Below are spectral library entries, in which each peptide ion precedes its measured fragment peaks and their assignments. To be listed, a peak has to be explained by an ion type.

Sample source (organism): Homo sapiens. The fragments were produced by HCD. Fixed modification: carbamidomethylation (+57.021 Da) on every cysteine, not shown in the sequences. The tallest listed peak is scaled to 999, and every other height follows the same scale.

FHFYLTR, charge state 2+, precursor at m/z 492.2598
110.0720	241	Imm-H
120.0814	69	Imm-F
136.0763	16	Imm-Y
158.0930	26	y1-NH3+
175.1196	106	y1+
215.1395	14	int LT
257.1404	275	a2+
259.1408	67	y2-NH3+
276.1674	33	y2+
283.1450	41	int FY-CO
285.1354	702	b2+
311.1398	51	int FY
372.2251	38	y3-NH3+
389.2517	65	y3+
409.7203	18	y6-H2O++
414.1935	17	b3-H2O+
418.7254	429	y6++
424.2216	19	int FYL
432.2041	102	b3+
535.2896	16	y4-NH3+
552.3159	356	y4+
681.3705	16	y5-H2O+
682.3605	31	y5-NH3+
699.3842	999	y5+
836.4423	32	y6+
ID confidence: 0.99